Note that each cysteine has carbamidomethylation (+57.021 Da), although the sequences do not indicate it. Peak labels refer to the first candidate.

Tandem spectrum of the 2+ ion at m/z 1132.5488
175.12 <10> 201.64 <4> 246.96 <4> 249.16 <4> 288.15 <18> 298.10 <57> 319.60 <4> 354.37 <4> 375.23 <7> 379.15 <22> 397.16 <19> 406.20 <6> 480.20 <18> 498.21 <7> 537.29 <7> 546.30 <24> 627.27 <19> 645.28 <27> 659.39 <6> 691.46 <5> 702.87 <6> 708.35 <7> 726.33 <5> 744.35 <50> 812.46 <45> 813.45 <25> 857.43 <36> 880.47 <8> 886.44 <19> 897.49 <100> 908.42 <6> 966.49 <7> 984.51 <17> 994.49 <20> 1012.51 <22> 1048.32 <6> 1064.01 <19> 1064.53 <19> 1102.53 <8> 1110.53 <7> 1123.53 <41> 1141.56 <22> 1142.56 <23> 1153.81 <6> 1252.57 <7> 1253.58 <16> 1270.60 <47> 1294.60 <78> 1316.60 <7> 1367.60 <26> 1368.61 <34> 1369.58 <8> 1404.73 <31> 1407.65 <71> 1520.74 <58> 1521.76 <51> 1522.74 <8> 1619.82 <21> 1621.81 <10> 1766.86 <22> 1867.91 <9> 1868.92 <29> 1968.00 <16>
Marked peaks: y1 +R at 175.12, y3 +SL at 375.23, y5 +GN at 546.30, y6 +L at 659.39, y8 +HT at 897.49, y9 +D at 1012.51, y10 +E at 1141.56, y11 +E at 1270.60, y12 +H at 1407.65, y13 +L at 1520.74, y14 +V at 1619.82, y15 +F at 1766.86, y16 +T at 1867.91, y18²⁺ +CV at 1064.01, b2 +HC at 298.10, b3 +V at 397.16, b4 +T at 498.21, b5 +F at 645.28, b6 +V at 744.35, b7 +L at 857.43, b8 +H at 994.49, b9 +E at 1123.53, b10 +E at 1252.57, b11 +D at 1367.60, y8-NH3 at 880.47, y11-NH3 at 1253.58, b3-H2O at 379.15, b4-H2O at 480.20, b5-H2O at 627.27, b6-H2O at 726.33, a8 at 966.49, y10 isotope at 1142.56, b11 isotope at 1368.61
Top candidate: HCVTFVLHEEDHTLGNSLR
Certainty: secure
Lower-ranked matches: none in contention
PTMs: only the fixed ones
Molecular formula: C97H150N30O31S
Monoisotopic mass: 2263.0804 Da

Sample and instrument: The sample was obtained from Homo sapiens. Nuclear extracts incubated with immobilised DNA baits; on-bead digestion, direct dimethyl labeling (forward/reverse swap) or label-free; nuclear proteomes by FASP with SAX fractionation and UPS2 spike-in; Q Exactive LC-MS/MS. Sample details: strain: K562; treatment: none (nuclear proteome); extract: nuclear extract, FASP digest; method: label-free, SAX fractionation; fraction: SAX pH 6. The proteins were cleaved with trypsin. MS2 fragmentation method: HCD.